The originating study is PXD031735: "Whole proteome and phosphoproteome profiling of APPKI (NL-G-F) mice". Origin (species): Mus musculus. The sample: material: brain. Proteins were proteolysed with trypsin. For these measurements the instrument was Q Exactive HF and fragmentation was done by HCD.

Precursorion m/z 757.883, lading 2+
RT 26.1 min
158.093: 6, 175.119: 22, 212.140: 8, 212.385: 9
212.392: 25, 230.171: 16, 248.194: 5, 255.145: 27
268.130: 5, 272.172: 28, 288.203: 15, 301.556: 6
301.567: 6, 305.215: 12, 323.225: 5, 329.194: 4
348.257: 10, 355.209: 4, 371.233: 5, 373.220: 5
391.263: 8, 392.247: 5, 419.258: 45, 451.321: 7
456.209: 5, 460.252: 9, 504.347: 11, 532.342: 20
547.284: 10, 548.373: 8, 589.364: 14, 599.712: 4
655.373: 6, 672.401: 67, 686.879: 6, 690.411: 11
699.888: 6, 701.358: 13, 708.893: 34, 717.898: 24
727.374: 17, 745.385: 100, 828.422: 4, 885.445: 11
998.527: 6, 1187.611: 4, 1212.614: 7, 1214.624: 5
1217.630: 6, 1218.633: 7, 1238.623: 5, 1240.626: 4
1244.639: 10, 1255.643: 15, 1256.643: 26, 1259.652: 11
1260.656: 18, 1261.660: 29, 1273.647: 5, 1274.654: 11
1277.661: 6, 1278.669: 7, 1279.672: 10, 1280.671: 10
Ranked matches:
1. (tmtpro)-NLGT(ph)PTSSTPR | strong
2. (tmtpro)-NLGTPT(ph)SSTPR | very weak
Modified residues: a TMTpro tag on the N-terminus and phosphorylation on T4
Chemical formula: C54[13C]7H105N16[15N]2O24P
Theoretical neutral mass: 1513.7462 Da
Share of listed intensity explained: 53%
Order not shown by the fragments: P5-T6
Peak identities, taking the likeliest candidate:
158.09	y1-NH3
175.12	y1
255.15	y2-NH3
272.17	y2
305.22	tag ion
355.21	y3-H2O
373.22	y3
391.26	a1
419.26	b1
460.25	y4
504.35	a2
532.34	b2
547.28	y5
589.36	b3
672.40	b4-H3PO4
708.89	prec-H3PO4^2+
727.37	y7-H2O
745.39	y7
828.42	y8-H3PO4
885.45	y9-H3PO4
998.53	y10-H3PO4